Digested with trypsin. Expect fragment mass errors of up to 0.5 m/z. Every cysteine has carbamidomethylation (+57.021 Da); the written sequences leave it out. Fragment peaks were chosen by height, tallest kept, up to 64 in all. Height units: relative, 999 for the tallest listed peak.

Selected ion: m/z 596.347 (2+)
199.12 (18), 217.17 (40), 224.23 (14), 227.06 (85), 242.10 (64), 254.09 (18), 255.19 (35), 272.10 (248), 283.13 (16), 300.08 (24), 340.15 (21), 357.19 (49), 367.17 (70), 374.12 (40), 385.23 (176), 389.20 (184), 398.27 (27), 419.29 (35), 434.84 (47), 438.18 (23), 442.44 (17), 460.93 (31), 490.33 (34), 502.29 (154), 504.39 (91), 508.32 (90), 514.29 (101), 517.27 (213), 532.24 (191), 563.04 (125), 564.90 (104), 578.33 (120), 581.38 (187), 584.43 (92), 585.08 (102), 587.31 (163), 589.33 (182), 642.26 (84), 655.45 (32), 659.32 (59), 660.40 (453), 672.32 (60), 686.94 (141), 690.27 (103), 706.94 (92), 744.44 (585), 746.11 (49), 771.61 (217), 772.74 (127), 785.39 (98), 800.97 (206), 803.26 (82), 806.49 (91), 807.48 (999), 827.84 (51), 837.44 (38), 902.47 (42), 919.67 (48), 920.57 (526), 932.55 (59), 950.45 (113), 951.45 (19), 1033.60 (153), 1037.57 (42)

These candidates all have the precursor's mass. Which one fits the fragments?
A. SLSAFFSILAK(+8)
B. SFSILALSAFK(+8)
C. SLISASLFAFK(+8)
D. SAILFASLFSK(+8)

D, namely SAILFASLFSK(+8).

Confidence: 99%
Peak assignments:
242.10 → y2
389.20 → y3
502.29 → y4
589.33 → y5
660.40 → y6
807.48 → y7
920.57 → y8
460.93 → y8(2+)
1033.60 → y9
517.27 → y9(2+)
272.10 → b3
385.23 → b4
532.24 → b5
690.27 → b7
950.45 → b9
1037.57 → b10
902.47 → y8-H2O
508.32 → y9-H2O(2+)
254.09 → b3-H2O
367.17 → b4-H2O
514.29 → b5-H2O
672.32 → b7-H2O
785.39 → b8-H2O
932.55 → b9-H2O
357.19 → a4
587.31 → precursor-H2O(2+)
951.45 → b9 13C